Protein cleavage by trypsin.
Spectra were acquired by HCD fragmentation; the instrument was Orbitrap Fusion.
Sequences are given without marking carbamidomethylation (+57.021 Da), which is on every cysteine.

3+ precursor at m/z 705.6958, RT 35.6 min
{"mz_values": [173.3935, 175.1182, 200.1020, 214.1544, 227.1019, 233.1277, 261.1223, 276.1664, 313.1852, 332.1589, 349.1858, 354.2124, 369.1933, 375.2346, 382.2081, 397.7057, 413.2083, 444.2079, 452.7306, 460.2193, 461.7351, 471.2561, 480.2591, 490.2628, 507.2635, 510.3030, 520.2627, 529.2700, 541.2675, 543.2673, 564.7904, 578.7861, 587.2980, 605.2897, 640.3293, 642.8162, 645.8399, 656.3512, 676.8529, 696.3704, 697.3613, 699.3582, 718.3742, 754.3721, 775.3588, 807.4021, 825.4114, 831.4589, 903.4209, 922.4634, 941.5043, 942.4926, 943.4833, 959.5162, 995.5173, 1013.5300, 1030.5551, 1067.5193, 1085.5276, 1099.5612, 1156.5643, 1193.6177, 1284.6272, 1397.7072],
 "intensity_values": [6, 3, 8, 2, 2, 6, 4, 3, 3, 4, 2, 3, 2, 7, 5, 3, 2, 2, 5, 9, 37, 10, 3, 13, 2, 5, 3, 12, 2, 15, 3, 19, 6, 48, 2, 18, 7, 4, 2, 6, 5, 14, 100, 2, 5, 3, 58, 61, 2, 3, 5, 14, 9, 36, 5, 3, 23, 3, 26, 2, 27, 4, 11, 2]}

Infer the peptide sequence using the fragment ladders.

A precursor at m/z 705.6958 with charge 3+ means a neutral mass of 2114.066 Da.

y-ion series, C-terminus onward, starting at 19.018 (water plus a proton):
y1 175.1182: +156.1004 = R
y2 276.1664: +101.0482 = T
y3 375.2346: +99.0682 = V
y4 490.2628: +115.0282 = D
y5 605.2897: +115.0269 = D
y6 718.3742: +113.0845 = L/I
y7 831.4589: +113.0847 = L/I
y8 959.5162: +128.0573 = Q
y9 1030.5551: +71.0389 = A
y10 1193.6177: +163.0626 = Y
Subtract the last y ion from the whole peptide (MH+): 921.46 = residues left unassigned

b series | from N-terminus | start H+ (1.007):
b(n) 382.2081: +381.2008 = residues left unassigned
b(n) 510.3030: +128.0949 = K
b(n) 696.3704: +186.0674 = a gap consistent with W, or A + D, or E + G
b(n) 825.4114: +129.0410 = E
b(n) 922.4634: +97.0520 = P
b(n) 1085.5276: +163.0642 = Y
b(n) 1156.5643: +71.0367 = A
b(n) 1284.6272: +128.0629 = Q
b(n) 1397.7072: +113.0800 = L/I

Partial sequence: (381.2008 Da)K(186.0674 Da)EPYAQLLDDVTR. Read L as L or I.

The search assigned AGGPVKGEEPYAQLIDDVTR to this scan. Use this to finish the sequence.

381.2008 Da is AGGPV, whose residues add up to 381.201.
186.0674 Da is GE, whose residues add up to 186.064.
The peptide's calculated mass is 2114.064 Da.

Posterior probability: 99%
Fragment annotation: y6 at 718.3742, y7 at 831.4589, b9 at 825.4114, y5 at 605.2897, b10 2+ at 461.7351, y8 at 959.5162, b12 at 1156.5643, b11 at 1085.5276, y9 at 1030.5551, b12 2+ at 578.7861, b13 2+ at 642.8162, b11 2+ at 543.2673, y8-NH3 at 942.4926, b14 2+ at 699.3582, y4 at 490.2628, b13 at 1284.6272, y8-H2O 2+ at 471.2561, int(PYAQ) at 460.2193, int(AQ) at 200.1020, y11 2+ at 645.8399, y3 at 375.2346, b8 at 696.3704, int(PY-CO) at 233.1277, b5 at 382.2081, b10-H2O 2+ at 452.7306, b6 at 510.3030, y8-H2O at 941.5043, y10 at 1193.6177, int(PY) at 261.1223, int(PYA) at 332.1589, y2 at 276.1664, b9-H2O at 807.4021, y1 at 175.1182, b10 at 922.4634, y9-NH3 at 1013.5300, b11-H2O at 1067.5193, int(AQL) at 313.1852, y8 2+ at 480.2591, a5 at 354.2124, b14 at 1397.7072, int(KGEE) at 444.2079, y9-NH3 2+ at 507.2635, int(EP) at 227.1019, int(PVKGEE) at 640.3293, b9 2+ at 413.2083